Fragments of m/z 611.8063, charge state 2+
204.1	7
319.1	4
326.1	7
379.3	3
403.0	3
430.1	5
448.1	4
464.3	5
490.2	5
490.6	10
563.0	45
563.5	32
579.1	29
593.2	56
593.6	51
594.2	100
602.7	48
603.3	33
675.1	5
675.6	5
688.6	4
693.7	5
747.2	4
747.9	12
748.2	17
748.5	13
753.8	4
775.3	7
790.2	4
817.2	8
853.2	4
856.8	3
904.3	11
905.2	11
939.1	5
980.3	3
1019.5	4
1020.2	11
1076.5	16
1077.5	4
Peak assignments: {"y3+ +GDK": 319.1, "y4+ +E": 448.1, "y7+ +ITQ": 790.2, "b6+": 775.3, "b7+ +E": 904.3, "b9+ +GD": 1076.5, "y4-H2O+": 430.1, "parent-H2O++": 602.7, "b9+ M+1": 1077.5}
Best hit: RFEITQEGDK - 90%
PTMs: none; Chemical formula: C52H83N15O19; Calculated mass: 1221.5990 Da; From protein: Uncharacterized protein YFR016C (YFR016C, P43597); Protein positions: 761-770; Order not fixed by the main ion series: R1-E3, I4-Q6, G8-D9

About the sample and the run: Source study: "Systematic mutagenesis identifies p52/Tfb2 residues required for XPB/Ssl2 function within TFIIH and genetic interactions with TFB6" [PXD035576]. Material from Saccharomyces cerevisiae was analysed. Sample conditions: material: Rad3-protein A immunoprecipitate (TFIIH) from whole-cell extract; medium: CSM minus leucine; extract: IgG pull-down, TEV elution, trypsin digest. Cleavage enzyme: trypsin. What were the spectra measured on? Orbitrap Eclipse. MS2 resolution: low (0.5 m/z tolerance).